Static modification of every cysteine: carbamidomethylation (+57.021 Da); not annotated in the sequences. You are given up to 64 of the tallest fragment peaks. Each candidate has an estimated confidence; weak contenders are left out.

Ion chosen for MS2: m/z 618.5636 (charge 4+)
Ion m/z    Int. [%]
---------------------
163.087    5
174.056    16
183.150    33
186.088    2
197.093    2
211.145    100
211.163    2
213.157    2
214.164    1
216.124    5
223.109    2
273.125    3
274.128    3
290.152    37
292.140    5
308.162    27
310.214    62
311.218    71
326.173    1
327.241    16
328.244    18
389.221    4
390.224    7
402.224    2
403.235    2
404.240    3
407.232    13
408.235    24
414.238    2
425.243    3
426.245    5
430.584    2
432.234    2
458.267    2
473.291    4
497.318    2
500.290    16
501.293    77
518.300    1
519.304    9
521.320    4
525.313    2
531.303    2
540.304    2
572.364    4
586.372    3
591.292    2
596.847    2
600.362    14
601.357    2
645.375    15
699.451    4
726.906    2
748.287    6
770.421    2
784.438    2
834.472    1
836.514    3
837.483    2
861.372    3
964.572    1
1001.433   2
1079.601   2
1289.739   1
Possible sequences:
1. KDDMEELASYPLDQHLIQLGR (0.90)
Mods: none | Chemical formula: C107H171N29O36S | Calculated mass: 2470.2162 Da | Mass error: +3.7 ppm | Share of listed intensity explained: 8% | Protein: Collagen alpha-5(VI) chain (COL6A5, A8TX70) | Location: 2121-2141 | Protein's organism: Homo sapiens | Order not fixed by the main ion series: K1-E6, I17-R21
Marked peaks: y11^3 (430.58); y9-H2O^2 (531.30); y9^2 (540.30); y5 (586.37); y10^2 (596.85); y11^2 (645.38); y6 (699.45); y12^2 (726.91); b6 (748.29); y13^2 (770.42); y7 (836.51); b7 (861.37); y8 (964.57); b9-H2O (1001.43); y9 (1079.60); y11 (1289.74)

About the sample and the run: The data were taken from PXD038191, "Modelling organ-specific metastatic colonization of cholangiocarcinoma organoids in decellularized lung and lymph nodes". In terms of species, the sample is from Homo sapiens. Sample details: material: decellularized lung tissue. The peptides come from proteins digested with trypsin. Which instrument and fragmentation? Orbitrap Fusion Lumos and HCD.